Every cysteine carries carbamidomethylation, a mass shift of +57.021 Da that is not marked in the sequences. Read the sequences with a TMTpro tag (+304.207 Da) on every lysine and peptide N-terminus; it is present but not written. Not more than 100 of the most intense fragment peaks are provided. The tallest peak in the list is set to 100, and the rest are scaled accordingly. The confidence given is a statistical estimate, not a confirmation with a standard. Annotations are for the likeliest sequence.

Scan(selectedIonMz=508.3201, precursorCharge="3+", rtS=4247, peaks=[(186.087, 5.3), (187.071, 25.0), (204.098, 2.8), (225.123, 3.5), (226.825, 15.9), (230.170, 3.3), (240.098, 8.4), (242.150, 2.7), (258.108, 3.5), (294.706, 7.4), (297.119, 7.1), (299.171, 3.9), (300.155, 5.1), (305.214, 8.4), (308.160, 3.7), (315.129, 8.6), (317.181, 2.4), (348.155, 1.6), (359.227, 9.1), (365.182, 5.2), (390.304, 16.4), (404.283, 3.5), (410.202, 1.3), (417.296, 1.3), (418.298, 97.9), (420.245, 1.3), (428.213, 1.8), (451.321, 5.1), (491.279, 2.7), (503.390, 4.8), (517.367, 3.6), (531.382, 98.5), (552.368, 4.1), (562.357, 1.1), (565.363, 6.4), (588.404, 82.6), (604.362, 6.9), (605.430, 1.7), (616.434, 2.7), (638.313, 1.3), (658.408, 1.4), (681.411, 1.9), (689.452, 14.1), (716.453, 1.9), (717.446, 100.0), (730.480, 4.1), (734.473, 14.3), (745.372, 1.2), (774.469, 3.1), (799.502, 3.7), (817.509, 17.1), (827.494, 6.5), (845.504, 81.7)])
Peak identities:
| m/z | ion |
|---|---|
| 451.32 | y1+ +K |
| 565.36 | y2+ +N |
| 420.25 | b1+ +D |
| 491.28 | b2+ +A |
| 604.36 | b3+ +I |
| 717.45 | b4+ +L |
| 774.47 | b5+ +G |
| 845.50 | b6+ +A |
| 827.49 | b6-H2O+ |
| 689.45 | a4+ |
| 817.51 | a6+ |
| 242.15 | internal LGA |
| 299.17 | internal AIN |
| 305.21 | whole tag |
Leading candidate: DAILGAINK (prob. 99%)
Monoisotopic mass: 1521.9376 Da
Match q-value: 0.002
Source protein: Cytochrome c domain-containing protein (Bd2327, Q6MKQ8)
Residues: 81-89
Neutral mass: 1521.938 Da
Order not shown by the fragments: none

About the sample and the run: Organism(s): Bdellovibrio bacteriovorus HD100. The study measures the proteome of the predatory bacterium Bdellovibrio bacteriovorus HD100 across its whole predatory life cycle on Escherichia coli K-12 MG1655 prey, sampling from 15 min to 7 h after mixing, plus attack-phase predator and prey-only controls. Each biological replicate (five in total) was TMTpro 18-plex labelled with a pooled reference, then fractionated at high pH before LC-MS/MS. Recorded for this sample: strain: HD100 and K-12 MG1655; material: cell pellet; genotype: wild type; medium: Ca/HEPES buffer. The proteins had been digested by trypsin. Instrument used: Orbitrap Fusion Lumos.